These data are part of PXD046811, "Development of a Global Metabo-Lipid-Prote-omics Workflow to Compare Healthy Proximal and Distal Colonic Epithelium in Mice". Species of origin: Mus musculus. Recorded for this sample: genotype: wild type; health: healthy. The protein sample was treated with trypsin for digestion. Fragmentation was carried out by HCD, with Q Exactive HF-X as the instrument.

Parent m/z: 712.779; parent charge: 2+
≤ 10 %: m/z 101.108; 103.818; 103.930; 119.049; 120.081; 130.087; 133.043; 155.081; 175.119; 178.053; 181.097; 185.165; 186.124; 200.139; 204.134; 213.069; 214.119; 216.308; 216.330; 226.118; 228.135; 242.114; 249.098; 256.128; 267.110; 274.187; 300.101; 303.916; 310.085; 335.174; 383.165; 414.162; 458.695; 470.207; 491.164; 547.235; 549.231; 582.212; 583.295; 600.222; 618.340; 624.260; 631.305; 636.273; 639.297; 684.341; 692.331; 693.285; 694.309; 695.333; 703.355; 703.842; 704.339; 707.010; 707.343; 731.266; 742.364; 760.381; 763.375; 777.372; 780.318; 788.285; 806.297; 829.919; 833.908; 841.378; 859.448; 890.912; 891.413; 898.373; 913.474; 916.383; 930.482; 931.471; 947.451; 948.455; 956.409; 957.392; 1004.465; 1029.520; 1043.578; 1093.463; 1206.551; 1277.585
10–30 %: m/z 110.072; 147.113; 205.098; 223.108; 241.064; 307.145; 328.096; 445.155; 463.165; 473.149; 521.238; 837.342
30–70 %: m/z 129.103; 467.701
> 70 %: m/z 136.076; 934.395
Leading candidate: C(pyrocam)PSYPGSGDGEMGK, more likely than not, 75%; alternatively none of these, less likely, 25%
Peak assignments:
136.076 immonium Y
934.395 y10
467.701 y10²⁺
129.103 y1-H2O
328.096 b3
463.165 a4
241.064 b2
837.342 y9
521.238 y5
147.113 y1
473.149 b4-H2O
916.383 y10-H2O
204.134 y2
780.318 y8
693.285 y7
213.069 a2
130.087 y1-NH3
335.174 y3
414.162 internal PGSGD
310.085 b3-H2O
458.695 y10-H2O²⁺
155.081 internal PG
549.231 y11²⁺
491.164 b4
101.108 immonium K
300.101 a3
242.114 internal PGS
636.273 y6
186.124 y2-H2O